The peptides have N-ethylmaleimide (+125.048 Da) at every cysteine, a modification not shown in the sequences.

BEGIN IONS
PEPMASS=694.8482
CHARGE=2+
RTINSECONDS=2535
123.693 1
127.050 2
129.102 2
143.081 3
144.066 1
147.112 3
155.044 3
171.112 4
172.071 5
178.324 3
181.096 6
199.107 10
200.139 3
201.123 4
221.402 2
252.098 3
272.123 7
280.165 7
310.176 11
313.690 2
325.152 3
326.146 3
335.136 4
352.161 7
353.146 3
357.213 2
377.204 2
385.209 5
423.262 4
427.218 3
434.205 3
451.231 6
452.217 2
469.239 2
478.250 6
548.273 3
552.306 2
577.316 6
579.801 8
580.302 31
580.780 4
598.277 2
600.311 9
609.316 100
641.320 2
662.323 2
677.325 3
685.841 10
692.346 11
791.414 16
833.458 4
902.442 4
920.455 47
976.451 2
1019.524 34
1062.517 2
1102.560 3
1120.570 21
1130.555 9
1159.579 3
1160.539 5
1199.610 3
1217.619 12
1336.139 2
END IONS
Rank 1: GNPTVEVDVTTEK
Estimated confidence: almost certain
Runners-up: n/a
Precursor mass error: -0.9 ppm
Bond coverage: 10 of 12
Peak annotations:
mz,ion
609.32,y11^2+
920.46,y8
1019.52,y9
1120.57,y10
791.41,y7
1217.62,y11
692.35,y6
685.84,p-H2O^2+
199.11,int. PT
600.31,y11-H2O^2+
352.16,b4-H2O
181.10,int. PT-H2O
451.23,b5-H2O
478.25,y4
577.32,y5
172.07,b2
171.11,int. PT-CO
902.44,y8-H2O
201.12,int. TV
427.22,int. PTVE
147.11,y1
1199.61,y11-H2O
353.15,b4-NH3
155.04,b2-NH3
252.10,b3-NH3
1102.56,y10-H2O
377.20,y3
129.10,y1-H2O
598.28,b6
469.24,b5
452.22,b5-NH3

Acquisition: Species listed for the study: Yarrowia lipolytica and Rhodotorula toruloides. Sample conditions: strain: IFO0880; material: cells; method: label-free data-dependent acquisition, Orbitrap Fusion Lumos. The protein sample was treated with trypsin for digestion. Method used for fragmentation: HCD.